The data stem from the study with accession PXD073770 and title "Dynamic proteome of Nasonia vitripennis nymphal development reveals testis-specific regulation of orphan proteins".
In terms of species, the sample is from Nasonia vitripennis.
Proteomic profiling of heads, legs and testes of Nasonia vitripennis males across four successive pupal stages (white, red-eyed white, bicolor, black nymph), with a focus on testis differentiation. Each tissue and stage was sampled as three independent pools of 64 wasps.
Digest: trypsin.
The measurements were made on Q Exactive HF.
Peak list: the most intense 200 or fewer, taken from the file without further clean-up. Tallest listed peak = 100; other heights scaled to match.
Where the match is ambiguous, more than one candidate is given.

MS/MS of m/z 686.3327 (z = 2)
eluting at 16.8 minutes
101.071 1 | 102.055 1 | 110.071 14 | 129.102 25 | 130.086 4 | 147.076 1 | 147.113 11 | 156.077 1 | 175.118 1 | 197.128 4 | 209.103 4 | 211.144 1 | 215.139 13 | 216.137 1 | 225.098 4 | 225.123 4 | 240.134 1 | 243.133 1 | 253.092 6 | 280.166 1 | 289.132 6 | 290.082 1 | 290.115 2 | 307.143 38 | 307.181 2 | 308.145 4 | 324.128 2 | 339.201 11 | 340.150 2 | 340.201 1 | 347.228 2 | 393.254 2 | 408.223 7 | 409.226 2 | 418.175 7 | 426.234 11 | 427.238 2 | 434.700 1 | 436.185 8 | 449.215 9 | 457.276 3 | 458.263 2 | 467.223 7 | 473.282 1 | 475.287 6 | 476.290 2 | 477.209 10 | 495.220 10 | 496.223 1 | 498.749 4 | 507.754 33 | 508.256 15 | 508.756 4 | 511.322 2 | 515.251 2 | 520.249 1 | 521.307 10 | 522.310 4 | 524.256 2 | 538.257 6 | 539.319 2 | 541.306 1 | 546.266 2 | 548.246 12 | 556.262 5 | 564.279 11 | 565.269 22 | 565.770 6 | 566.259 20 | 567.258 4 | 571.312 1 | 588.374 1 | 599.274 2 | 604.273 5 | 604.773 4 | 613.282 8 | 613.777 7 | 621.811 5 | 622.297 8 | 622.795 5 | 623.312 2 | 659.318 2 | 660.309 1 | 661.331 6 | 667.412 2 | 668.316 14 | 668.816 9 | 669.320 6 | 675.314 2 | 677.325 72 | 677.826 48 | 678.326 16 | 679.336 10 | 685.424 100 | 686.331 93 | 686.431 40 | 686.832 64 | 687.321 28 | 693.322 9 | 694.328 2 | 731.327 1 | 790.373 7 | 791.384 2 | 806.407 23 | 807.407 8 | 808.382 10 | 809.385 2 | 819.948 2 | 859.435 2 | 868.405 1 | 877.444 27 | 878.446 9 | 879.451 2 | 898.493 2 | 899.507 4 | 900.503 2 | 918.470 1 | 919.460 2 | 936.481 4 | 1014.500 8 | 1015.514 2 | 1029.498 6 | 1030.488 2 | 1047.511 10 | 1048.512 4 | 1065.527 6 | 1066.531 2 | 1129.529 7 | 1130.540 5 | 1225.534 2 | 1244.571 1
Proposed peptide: ELDHALEKEC[Carbamidomethyl]K [99%]
Molecular formula: C57H94N16O21S; Theoretical neutral mass: 1370.6500 Da; Precursor error: +0.6 ppm; Share of listed intensity explained: 69%; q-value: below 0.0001; Neutral mass: 1370.651 Da; Residues the ladder does not order: none
Annotated peaks:
102.055,a(1)
110.071,imm. H
129.102,y(1)-H2O
130.086,y(1)-NH3
147.113,y(1)
209.103,internal HA
215.139,a(2)
225.098,internal DH-CO
225.123,b(2)-H2O
243.133,b(2)
253.092,internal DH
289.132,y(2)-H2O
290.082,internal EC[Carbamidomethyl]
290.115,y(2)-NH3
307.143,y(2)
308.145,y(2) iso1
324.128,internal DHA
340.150,b(3)-H2O
418.175,y(3)-H2O
436.185,y(3)
467.223,a(4)
477.209,b(4)-H2O
495.220,b(4)
496.223,b(4) iso1
498.749,y(8)-H2O^2+
507.754,y(8)^2+
508.256,y(8)^2+ iso1
508.756,y(8)^2+ iso2
524.256,b(9)-H2O^2+
538.257,a(5)
546.266,y(4)-H2O
548.246,b(5)-H2O
556.262,y(9)-H2O^2+
564.279,y(4)
565.269,y(9)^2+
565.770,y(9)^2+ iso1
566.259,b(5)
567.258,b(5) iso1
604.273,b(10)-H2O^2+
604.773,b(10)-H2O^2+ iso1
613.282,b(10)^2+
621.811,y(10)^2+
661.331,b(6)-H2O
675.314,y(5)-H2O
677.325,prec-H2O^2+
677.826,prec-H2O^2+ iso1
678.326,prec-H2O^2+ iso2
686.331,prec^2+
686.832,prec^2+ iso1
693.322,y(5)
694.328,y(5) iso1
790.373,b(7)-H2O
806.407,y(6)
807.407,y(6) iso1
808.382,b(7)
809.385,b(7) iso1
859.435,y(7)-H2O
877.444,y(7)
878.446,y(7) iso1
879.451,y(7) iso2
918.470,b(8)-H2O
919.460,b(8)-NH3
936.481,b(8)
1014.500,y(8)
1047.511,b(9)-H2O
1048.512,b(9)-H2O iso1
1065.527,b(9)
1066.531,b(9) iso1
1129.529,y(9)
1130.540,y(9) iso1